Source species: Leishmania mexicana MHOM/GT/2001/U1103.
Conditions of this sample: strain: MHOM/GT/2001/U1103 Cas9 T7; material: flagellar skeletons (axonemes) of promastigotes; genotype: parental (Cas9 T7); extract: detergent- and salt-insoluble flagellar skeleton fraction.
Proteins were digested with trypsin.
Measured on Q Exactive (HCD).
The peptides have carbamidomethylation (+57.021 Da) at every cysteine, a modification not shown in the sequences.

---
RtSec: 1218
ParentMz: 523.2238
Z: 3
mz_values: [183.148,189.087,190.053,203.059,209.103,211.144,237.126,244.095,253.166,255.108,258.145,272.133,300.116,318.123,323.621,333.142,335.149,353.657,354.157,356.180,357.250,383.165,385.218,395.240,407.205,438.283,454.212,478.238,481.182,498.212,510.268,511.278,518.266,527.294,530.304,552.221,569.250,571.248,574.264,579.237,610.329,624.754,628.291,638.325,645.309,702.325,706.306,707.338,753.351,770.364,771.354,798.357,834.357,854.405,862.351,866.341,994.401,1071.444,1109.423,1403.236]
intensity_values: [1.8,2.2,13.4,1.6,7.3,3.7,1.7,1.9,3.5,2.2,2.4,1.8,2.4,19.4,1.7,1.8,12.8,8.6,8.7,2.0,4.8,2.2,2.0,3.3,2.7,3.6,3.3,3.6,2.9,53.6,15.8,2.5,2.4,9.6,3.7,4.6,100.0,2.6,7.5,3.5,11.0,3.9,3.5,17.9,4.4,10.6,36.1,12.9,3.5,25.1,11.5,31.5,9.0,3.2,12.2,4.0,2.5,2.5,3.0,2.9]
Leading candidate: [Acetyl]-M[Oxidation]IRDQCHAYCR, 99%
PTMs: acetylation on the N-terminus and oxidation on M1
Chemical formula: C62H98N22O20S3
Share of listed intensity explained: 71%
Source protein: Uncharacterized protein (LMXM_31_0350, E9B2F6)
Position in protein: 1-11
Protein's organism: Leishmania mexicana
Neutral mass: 1566.650 Da
Stretches of unproven order: I2-R3, C10-R11
Assigned peaks: {"190.053": "b1", "209.103": "HA internal", "244.095": "DQ internal", "272.133": "RD internal", "318.123": "y2-NH3", "335.149": "y2", "353.657": "y5++", "385.218": "IRD internal", "395.240": "b3-CH4SO", "481.182": "y3-NH3", "498.212": "y3", "510.268": "b4-CH4SO", "552.221": "y4-NH3", "569.250": "y4", "574.264": "b4", "624.754": "y9-NH3++", "638.325": "b5-CH4SO", "702.325": "b5", "706.306": "y5", "798.357": "b6-CH4SO", "834.357": "a6", "862.351": "b6", "866.341": "y6", "994.401": "y7", "1109.423": "y8"}